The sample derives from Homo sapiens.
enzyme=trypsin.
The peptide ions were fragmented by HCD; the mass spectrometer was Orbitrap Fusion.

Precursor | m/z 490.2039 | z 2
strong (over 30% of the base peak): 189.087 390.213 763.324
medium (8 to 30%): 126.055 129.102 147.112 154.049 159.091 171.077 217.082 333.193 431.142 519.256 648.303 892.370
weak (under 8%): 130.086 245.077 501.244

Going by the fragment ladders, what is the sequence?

The precursor ion at m/z 490.2039 carries charge 2+, so its neutral mass is 978.393 Da.

The y series goes from the C-terminus, and its starting value is water plus a proton (19.018):
y1 147.112: +128.094 = K
y2 333.193: +186.081 = W
y3 390.213: +57.020 = G
y4 519.256: +129.043 = E
y5 648.303: +129.047 = E
y6 763.324: +115.021 = D
y7 892.370: +129.046 = E
From: last y ion; to: whole peptide (MH+); difference: 87.03 = S

Record: peptide SEDEEGWK, matched; mass 978.393 Da, calculated.

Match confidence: 99%
Peak identities: {"763.324": "y_6", "189.087": "a_2", "390.213": "y_3", "217.082": "b_2", "519.256": "y_4", "159.091": "W immonium", "147.112": "y_1", "648.303": "y_5", "333.193": "y_2", "129.102": "y_1-H2O", "431.142": "internal DEEG", "892.370": "y_7", "245.077": "internal ED", "501.244": "y_4-H2O", "130.086": "y_1-NH3"}